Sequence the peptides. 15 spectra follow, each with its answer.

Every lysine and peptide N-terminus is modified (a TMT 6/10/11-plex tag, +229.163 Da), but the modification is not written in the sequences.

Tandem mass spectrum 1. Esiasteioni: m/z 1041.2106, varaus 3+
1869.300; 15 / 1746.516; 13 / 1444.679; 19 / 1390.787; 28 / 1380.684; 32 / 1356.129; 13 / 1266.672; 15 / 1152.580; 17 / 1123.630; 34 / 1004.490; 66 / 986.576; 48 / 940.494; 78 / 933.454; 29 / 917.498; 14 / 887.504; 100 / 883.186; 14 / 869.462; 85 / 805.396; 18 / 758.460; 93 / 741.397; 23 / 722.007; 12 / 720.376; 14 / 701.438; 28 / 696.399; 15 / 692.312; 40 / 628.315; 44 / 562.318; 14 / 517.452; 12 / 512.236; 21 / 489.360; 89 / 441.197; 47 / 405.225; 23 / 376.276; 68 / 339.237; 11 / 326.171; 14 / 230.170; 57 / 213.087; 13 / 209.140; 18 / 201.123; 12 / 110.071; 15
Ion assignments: 376.28 is y1 +K, 489.36 is y2 +I, 701.44 is y4 +PD, 758.46 is y5 +G, 887.50 is y6 +E, 986.58 is y7 +V, 1123.63 is y8 +H, 562.32 is y8(2+), 1390.79 is y11 +PGI, 692.31 is b4, 805.40 is b5 +I, 933.45 is b6 +Q, 1004.49 is b7 +A, 1444.68 is b11, 628.32 is b4-64, 741.40 is b5-64, 869.46 is b6-64, 940.49 is b7-64, 1152.58 is b9-64, 1380.68 is b11-64, 201.12 is int(IS), 213.09 is int(PD), 326.17 is int(PDL), 405.23 is int(PGIH), 441.20 is int(PDLD), 110.07 is Imm-H, 230.17 is tag ion
Candidate sequences:
  M(+15.99)EGEIQAPDLDISSPGIHVEGPDIK | near certain, 99%
PTMs: oxidation on M1
Elemental formula: C130[13C]8H223N31[15N]2O46S
Matched intensity: 86%
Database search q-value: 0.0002
Taxon: Canis lupus

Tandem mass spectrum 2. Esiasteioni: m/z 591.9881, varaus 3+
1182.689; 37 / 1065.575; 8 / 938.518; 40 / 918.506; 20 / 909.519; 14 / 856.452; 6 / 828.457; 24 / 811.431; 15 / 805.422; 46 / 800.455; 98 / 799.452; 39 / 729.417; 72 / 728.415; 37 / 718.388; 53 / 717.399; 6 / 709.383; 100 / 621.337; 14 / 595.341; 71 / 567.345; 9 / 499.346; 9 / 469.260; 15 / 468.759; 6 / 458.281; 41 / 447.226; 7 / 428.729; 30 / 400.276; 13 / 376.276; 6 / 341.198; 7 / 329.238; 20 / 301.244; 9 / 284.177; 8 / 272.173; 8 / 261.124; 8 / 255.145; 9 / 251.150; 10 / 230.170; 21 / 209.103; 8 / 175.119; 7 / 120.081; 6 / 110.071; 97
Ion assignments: 175.12 is y1 +R, 272.17 is y2 +P, 621.34 is y5 +YVS, 718.39 is y6 +P, 805.42 is y7 +S, 918.51 is y8 +L, 1065.58 is y9 +F, 329.24 is b1 +V, 458.28 is b2 +E, 595.34 is b3 +H, 709.38 is b4 +N, 856.45 is b5 +F, 428.73 is b5(2+), 255.15 is y2-17, 301.24 is a1, 567.35 is a3, 828.46 is a5, 261.12 is int(PY), 447.23 is int(SPYV), 110.07 is Imm-H, 120.08 is Imm-F, 230.17 is tag ion
Candidate sequences:
  VEHNFLSPYVSPR | near certain, 98%
PTMs: only the fixed ones
Elemental formula: C79[13C]4H125N20[15N]O22
Matched intensity: 58%
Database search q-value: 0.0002

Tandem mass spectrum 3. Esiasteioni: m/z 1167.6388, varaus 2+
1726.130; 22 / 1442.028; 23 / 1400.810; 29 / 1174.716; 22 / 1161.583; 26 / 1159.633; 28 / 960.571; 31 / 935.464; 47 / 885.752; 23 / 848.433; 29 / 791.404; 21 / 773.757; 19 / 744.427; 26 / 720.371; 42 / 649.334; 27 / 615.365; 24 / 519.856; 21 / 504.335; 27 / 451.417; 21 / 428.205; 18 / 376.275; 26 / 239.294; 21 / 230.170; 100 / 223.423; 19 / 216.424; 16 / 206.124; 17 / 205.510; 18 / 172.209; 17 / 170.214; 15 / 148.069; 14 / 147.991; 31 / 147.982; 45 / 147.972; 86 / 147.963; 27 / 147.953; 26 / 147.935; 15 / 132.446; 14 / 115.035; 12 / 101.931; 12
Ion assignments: 376.28 is y1 +K, 504.34 is y2 +Q, 960.57 is y6, 1174.72 is y8 +LT, 649.33 is b5, 720.37 is b6 +A, 791.40 is b7 +A, 848.43 is b8 +G, 935.46 is b9 +S, 615.37 is y3-17, 230.17 is tag ion
Candidate sequences:
  SASSSAAGSPAGLTSLQQQK | very likely, 90%
PTMs: only the fixed ones
Elemental formula: C92[13C]8H170N26[15N]2O35
Matched intensity: 38%
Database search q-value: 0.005
Taxon: Canis lupus

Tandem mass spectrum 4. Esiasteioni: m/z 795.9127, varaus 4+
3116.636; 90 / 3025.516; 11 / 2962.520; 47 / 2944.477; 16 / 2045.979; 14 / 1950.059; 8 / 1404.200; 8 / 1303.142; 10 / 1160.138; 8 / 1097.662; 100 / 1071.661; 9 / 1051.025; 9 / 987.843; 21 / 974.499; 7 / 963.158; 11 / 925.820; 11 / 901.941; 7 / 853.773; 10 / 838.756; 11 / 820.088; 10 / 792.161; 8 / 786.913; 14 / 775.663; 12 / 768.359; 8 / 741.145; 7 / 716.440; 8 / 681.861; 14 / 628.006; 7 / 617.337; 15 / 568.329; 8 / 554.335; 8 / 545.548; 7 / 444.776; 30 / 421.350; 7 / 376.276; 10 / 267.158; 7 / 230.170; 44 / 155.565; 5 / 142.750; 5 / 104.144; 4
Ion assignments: 376.28 is y1 +K, 444.78 is y5(2+), 617.34 is y8(2+) +SEE, 681.86 is y9(2+) +E, 2045.98 is y15, 568.33 is b6(2+), 974.50 is b13(2+), 901.94 is y13-17(2+), 1071.66 is b6-64, 230.17 is tag ion
Candidate sequences:
  SM(+15.99)VNTKPEQAEEESEEVREQK | very likely, 90%
PTMs: oxidation on M2
Elemental formula: C124[13C]12H225N32[15N]3O49S
Matched intensity: 25%
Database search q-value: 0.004
Taxon: Canis lupus

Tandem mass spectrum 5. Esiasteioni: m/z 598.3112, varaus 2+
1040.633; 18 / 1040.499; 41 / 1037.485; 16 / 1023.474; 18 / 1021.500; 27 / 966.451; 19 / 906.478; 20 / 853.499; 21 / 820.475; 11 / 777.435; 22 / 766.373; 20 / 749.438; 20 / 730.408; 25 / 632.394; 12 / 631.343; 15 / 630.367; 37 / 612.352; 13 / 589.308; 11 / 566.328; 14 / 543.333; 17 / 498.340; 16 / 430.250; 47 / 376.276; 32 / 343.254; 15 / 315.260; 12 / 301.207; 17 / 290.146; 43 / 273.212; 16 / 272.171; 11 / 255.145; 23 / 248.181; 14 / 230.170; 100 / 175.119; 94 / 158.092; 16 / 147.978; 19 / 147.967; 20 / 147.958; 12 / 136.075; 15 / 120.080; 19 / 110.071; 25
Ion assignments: 175.12 is y1 +R, 290.15 is y2 +D, 766.37 is y6, 301.21 is b1 +A, 430.25 is b2 +E, 543.33 is b3 +I, 630.37 is b4 +S, 777.44 is b5 +F, 906.48 is b6 +E, 1021.50 is b7 +D, 158.09 is y1-17, 612.35 is b4-18, 273.21 is a1, 749.44 is a5, 589.31 is parent-18(2+), 120.08 is Imm-F, 230.17 is tag ion
Candidate sequences:
  AEISFEDR | near certain, 99%
PTMs: only the fixed ones
Elemental formula: C49[13C]4H83N12[15N]O18
Matched intensity: 56%
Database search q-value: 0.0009

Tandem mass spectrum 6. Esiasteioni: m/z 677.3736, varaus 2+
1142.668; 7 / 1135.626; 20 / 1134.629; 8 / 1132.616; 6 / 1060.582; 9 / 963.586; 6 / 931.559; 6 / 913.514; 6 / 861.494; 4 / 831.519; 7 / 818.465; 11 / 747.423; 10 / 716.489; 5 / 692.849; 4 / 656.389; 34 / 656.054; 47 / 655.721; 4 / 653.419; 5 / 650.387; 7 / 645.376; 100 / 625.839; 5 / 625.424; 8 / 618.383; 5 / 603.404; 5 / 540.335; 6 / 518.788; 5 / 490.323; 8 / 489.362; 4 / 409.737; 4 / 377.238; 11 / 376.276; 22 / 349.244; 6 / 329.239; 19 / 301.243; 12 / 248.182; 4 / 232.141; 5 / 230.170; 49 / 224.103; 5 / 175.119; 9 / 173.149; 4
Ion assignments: 175.12 is y1 +R, 377.24 is b1 +F, 490.32 is b2 +L, 618.38 is b3 +Q, 747.42 is b4 +E, 818.47 is b5 +A, 931.56 is b6 +L, 913.51 is y8-64, 349.24 is a1, 645.38 is parent-64(2+), 230.17 is tag ion
Candidate sequences:
  FLQEALTM(+15.99)R | very likely, 90%
PTMs: oxidation on M8
Elemental formula: C57[13C]4H101N14[15N]O17S
Matched intensity: 44%
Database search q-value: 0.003

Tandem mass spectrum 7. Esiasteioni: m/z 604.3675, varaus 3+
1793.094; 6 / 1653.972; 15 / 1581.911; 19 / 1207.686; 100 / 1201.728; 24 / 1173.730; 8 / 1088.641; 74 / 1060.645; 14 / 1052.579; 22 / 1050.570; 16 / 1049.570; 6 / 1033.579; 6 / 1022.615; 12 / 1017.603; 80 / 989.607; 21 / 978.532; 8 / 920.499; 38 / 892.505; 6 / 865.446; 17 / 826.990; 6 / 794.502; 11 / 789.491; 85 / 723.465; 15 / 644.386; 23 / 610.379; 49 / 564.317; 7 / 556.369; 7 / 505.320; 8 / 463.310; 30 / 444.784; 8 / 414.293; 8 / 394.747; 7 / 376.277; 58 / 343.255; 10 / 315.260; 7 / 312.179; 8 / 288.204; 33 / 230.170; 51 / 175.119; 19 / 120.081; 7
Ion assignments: 376.28 is y1 +K, 463.31 is y2 +S, 610.38 is y3 +F, 723.47 is y4 +I, 794.50 is y5 +A, 1022.62 is y7 +VE, 789.49 is b3 +KSD, 444.78 is b4(2+) +V, 1017.60 is b5 +E, 1088.64 is b6 +A, 1201.73 is b7 +I, 989.61 is a5, 1060.65 is a6, 1173.73 is a7, 120.08 is Imm-F, 230.17 is tag ion
Candidate sequences:
  KSDVEAIFSK | near certain, 99%
PTMs: only the fixed ones
Elemental formula: C74[13C]12H142N15[15N]3O23
Matched intensity: 57%
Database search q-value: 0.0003

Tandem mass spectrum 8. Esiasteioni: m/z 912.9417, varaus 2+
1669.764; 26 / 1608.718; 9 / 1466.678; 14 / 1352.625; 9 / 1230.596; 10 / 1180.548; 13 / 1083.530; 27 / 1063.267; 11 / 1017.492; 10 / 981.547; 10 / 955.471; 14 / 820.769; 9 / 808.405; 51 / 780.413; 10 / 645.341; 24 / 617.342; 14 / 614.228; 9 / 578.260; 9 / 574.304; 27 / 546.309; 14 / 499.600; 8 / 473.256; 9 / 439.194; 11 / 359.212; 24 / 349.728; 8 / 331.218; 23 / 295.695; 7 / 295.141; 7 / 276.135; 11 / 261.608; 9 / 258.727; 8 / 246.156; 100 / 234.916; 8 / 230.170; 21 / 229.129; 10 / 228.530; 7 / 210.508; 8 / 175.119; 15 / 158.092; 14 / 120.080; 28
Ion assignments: 175.12 is y1 +R, 246.16 is y2 +A, 1180.55 is y9, 1352.63 is y11 +TA, 1466.68 is y12 +N, 359.21 is b1 +E, 473.26 is b2 +N, 574.30 is b3 +T, 645.34 is b4 +A, 808.41 is b5 +Y, 955.47 is b6 +F, 1083.53 is b7 +Q, 1230.60 is b8 +F, 158.09 is y1-17, 229.13 is y2-17, 578.26 is y5-17, 331.22 is a1, 546.31 is a3, 617.34 is a4, 780.41 is a5, 276.14 is int(FQ), 439.19 is int(YFQ), 120.08 is Imm-F, 230.17 is tag ion
Candidate sequences:
  ENTAYFQFFSDAR | near certain, 99%
PTMs: only the fixed ones
Elemental formula: C81[13C]4H118N19[15N]O25
Matched intensity: 77%
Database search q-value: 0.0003
Taxon: Canis lupus

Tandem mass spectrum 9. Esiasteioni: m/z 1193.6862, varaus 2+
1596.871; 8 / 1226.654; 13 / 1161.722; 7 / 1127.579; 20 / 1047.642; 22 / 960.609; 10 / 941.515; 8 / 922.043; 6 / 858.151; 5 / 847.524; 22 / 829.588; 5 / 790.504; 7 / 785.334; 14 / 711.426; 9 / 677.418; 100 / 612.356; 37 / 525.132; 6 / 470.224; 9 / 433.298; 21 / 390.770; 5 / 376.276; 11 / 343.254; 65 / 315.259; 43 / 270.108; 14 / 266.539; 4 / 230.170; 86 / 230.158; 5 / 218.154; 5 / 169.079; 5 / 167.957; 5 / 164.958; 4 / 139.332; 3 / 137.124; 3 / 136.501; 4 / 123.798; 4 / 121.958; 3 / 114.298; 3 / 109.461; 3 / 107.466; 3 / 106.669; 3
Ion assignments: 376.28 is y1 +K, 433.30 is y2 +G, 677.42 is y4 +PF, 790.50 is y5 +L, 847.52 is y6 +G, 960.61 is y7 +L, 1047.64 is y8 +S, 343.25 is b1 +L, 612.36 is b4 +PGD, 711.43 is b5 +V, 941.52 is b7 +TE, 1127.58 is b9 +GE, 1226.65 is b10 +V, 1596.87 is b14, 315.26 is a1, 270.11 is int(PGD), 470.22 is int(PGDVT), 230.17 is tag ion
Candidate sequences:
  LPGDVTEGEVISLGLPFGK | near certain, 99%
PTMs: only the fixed ones
Elemental formula: C104[13C]8H182N22[15N]2O32
Matched intensity: 83%
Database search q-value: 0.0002

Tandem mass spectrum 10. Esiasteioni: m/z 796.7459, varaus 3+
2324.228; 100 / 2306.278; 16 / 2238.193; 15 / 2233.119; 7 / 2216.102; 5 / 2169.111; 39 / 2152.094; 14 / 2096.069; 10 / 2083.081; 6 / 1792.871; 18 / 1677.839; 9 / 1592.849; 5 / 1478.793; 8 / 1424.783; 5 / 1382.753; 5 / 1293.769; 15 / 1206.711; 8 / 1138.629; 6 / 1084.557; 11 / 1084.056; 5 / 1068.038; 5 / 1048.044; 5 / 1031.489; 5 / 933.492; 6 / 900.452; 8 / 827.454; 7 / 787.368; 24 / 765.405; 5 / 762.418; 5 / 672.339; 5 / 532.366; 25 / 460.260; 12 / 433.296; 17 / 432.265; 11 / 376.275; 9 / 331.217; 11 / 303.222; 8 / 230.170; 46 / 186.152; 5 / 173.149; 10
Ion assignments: 376.28 is y1 +K, 433.30 is y2 +G, 532.37 is y3 +V, 762.42 is y5 +DD, 1206.71 is y7 +SK, 1424.78 is y9 +MS, 331.22 is b1 +T, 460.26 is b2 +E, 672.34 is b4-64, 787.37 is b5-64, 900.45 is b6-64, 1031.49 is b7-64, 1677.84 is b11-64, 1792.87 is b12-64, 303.22 is a1, 432.27 is a2, 230.17 is tag ion
Candidate sequences:
  TEM(+15.99)EDLMSSKDDVGK | very likely, 90%
  TEMEDLM(+15.99)SSKDDVGK | long shot, 5%
The peaks do not settle the modification site.
PTMs: oxidation on M3
Elemental formula: C91[13C]12H173N20[15N]3O36S2
Matched intensity: 42%
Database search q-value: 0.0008
Taxon: Canis lupus

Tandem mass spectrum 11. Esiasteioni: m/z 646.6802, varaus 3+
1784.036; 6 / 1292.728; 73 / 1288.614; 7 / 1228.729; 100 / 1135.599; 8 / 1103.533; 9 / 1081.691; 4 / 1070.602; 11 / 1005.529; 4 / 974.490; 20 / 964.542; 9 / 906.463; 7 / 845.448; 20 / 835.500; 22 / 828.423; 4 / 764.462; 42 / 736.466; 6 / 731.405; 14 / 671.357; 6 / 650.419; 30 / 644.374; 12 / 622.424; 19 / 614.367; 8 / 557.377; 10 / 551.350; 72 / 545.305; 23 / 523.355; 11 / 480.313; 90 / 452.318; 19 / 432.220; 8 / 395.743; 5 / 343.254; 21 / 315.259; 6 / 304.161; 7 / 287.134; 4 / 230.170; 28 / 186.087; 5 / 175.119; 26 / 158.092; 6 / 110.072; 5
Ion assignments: 175.12 is y1 +R, 304.16 is y2 +E, 432.22 is y3 +Q, 545.31 is y4 +L, 644.37 is y5 +V, 731.41 is y6 +S, 845.45 is y7 +N, 974.49 is y8 +E, 1103.53 is y9 +E, 1288.61 is y11 +NA, 343.25 is b1 +L, 480.31 is b2 +H, 551.35 is b3 +A, 650.42 is b4 +V, 764.46 is b5 +N, 835.50 is b6 +A, 964.54 is b7 +E, 158.09 is y1-17, 287.13 is y2-17, 828.42 is y7-17, 315.26 is a1, 452.32 is a2, 523.36 is a3, 622.42 is a4, 736.47 is a5, 186.09 is int(NA), 110.07 is Imm-H, 230.17 is tag ion
Candidate sequences:
  LHAVNAEENSVLQER | near certain, 99%
PTMs: only the fixed ones
Elemental formula: C79[13C]4H137N24[15N]O28
Matched intensity: 69%
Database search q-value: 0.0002
Taxon: Canis lupus

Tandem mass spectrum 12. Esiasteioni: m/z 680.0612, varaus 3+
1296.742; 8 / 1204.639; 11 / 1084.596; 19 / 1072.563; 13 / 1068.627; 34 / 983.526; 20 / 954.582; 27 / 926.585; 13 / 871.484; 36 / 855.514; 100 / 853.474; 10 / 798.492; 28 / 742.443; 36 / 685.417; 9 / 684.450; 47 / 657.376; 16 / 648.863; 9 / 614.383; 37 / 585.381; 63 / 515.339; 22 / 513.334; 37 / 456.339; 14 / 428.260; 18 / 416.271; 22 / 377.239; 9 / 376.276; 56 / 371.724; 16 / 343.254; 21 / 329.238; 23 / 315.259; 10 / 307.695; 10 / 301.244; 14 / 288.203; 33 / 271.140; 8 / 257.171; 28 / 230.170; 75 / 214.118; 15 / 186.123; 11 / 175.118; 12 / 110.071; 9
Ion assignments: 376.28 is y1 +K, 513.33 is y2 +H, 257.17 is y2(2+), 614.38 is y3 +T, 307.70 is y3(2+), 685.42 is y4 +A, 742.44 is y5 +G, 371.72 is y5(2+), 871.48 is y6 +E, 1084.60 is y8 +NV, 343.25 is b1 +I, 456.34 is b2 +L, 585.38 is b3 +E, 684.45 is b4 +V, 798.49 is b5 +N, 855.51 is b6 +G, 954.58 is b7 +V, 1068.63 is b8 +N, 1296.74 is b10 +VE, 853.47 is y6-18, 315.26 is a1, 926.59 is a7, 186.12 is int(VN-28), 214.12 is int(VN), 271.14 is int(VNG), 110.07 is Imm-H, 230.17 is tag ion
Candidate sequences:
  ILEVNGVNVEGATHK | near certain, 99%
PTMs: only the fixed ones
Elemental formula: C84[13C]8H154N22[15N]2O27
Matched intensity: 78%
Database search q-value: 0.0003

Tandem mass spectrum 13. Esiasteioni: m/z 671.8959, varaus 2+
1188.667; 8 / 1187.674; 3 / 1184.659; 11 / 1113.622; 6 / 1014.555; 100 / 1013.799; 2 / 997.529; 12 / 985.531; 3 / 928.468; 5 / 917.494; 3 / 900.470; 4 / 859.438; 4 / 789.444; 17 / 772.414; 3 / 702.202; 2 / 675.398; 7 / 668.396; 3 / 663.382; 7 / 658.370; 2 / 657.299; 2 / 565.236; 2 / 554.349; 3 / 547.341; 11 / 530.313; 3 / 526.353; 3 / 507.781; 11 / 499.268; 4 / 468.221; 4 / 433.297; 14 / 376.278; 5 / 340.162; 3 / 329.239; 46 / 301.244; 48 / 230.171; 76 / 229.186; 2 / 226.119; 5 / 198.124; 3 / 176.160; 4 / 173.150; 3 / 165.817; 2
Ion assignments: 376.28 is y1 +K, 433.30 is y2 +G, 547.34 is y3 +N, 675.40 is y4 +Q, 789.44 is y5 +N, 917.49 is y6 +Q, 1014.56 is y7 +P, 507.78 is y7(2+), 329.24 is b1 +V, 554.35 is b3 +PQ, 668.40 is b4 +N, 530.31 is y3-17, 658.37 is y4-17, 772.41 is y5-17, 900.47 is y6-17, 997.53 is y7-17, 499.27 is y7-17(2+), 301.24 is a1, 526.35 is a3, 663.38 is parent-17(2+), 198.12 is int(PQ-28), 226.12 is int(PQ), 340.16 is int(PQN), 468.22 is int(PQNQ), 230.17 is tag ion
Candidate sequences:
  VPQNQNGK | near certain, 99%
PTMs: only the fixed ones
Elemental formula: C52[13C]8H101N15[15N]2O17
Matched intensity: 87%
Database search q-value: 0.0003

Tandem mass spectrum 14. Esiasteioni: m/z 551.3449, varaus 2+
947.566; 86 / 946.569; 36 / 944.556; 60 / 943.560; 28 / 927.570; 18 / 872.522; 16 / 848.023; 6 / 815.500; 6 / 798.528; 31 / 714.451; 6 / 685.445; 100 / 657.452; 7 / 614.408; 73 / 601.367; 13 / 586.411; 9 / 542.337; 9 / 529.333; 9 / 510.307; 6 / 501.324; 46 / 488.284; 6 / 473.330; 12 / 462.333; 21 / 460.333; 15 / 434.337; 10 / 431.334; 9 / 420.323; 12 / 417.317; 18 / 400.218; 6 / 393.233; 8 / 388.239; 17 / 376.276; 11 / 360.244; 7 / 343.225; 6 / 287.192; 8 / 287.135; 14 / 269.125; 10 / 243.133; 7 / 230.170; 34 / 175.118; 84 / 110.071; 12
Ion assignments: 175.12 is y1 +R, 488.28 is y4 +AIE, 601.37 is y5 +L, 714.45 is y6 +L, 815.50 is y7 +T, 287.19 is b1 +G, 388.24 is b2 +T, 501.32 is b3 +L, 614.41 is b4 +L, 685.45 is b5 +A, 798.53 is b6 +I, 927.57 is b7 +E, 287.14 is y2-17, 400.22 is y3-17, 360.24 is a2, 473.33 is a3, 586.41 is a4, 657.45 is a5, 542.34 is parent-18(2+), 243.13 is int(IE), 230.17 is tag ion
Candidate sequences:
  GTLLAIER | near certain, 99%
PTMs: only the fixed ones
Elemental formula: C46[13C]4H89N12[15N]O14
Matched intensity: 58%
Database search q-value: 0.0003

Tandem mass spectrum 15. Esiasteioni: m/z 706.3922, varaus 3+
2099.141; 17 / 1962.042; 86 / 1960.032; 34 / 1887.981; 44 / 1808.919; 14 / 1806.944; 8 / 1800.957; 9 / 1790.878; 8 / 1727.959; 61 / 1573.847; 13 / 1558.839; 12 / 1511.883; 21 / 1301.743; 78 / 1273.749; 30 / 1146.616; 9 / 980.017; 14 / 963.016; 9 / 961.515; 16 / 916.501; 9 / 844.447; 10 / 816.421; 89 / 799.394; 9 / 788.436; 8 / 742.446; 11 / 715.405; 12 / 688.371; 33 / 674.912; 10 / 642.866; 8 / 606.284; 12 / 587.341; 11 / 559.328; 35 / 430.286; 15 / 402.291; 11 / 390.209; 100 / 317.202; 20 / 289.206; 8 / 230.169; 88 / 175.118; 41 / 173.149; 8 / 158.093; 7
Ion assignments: 175.12 is y1 +R, 390.21 is y3 +SQ, 606.28 is y5 +TD, 587.34 is y8(2+) +KPL, 715.41 is y10(2+) +QQ, 1558.84 is y11 +E, 844.45 is y12(2+) +E, 1800.96 is y13 +I, 317.20 is b1 +S, 430.29 is b2 +I, 559.33 is b3 +E, 688.37 is b4 +E, 816.42 is b5 +Q, 1301.74 is b7 +QK, 1511.88 is b9 +PL, 1727.96 is b11 +TD, 158.09 is y1-17, 642.87 is b7-17(2+), 963.02 is b13-18(2+), 289.21 is a1, 402.29 is a2, 788.44 is a5, 1273.75 is a7, 230.17 is tag ion
Candidate sequences:
  SIEEQQKPLTDSQR | near certain, 99%
PTMs: only the fixed ones
Elemental formula: C84[13C]8H155N23[15N]2O31
Matched intensity: 70%
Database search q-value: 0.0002

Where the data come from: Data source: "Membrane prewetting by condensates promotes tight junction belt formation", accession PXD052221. The biological material was derived from Canis lupus familiaris. Proteins were proteolysed with trypsin. Tandem mass spectra were obtained on Orbitrap Fusion Lumos.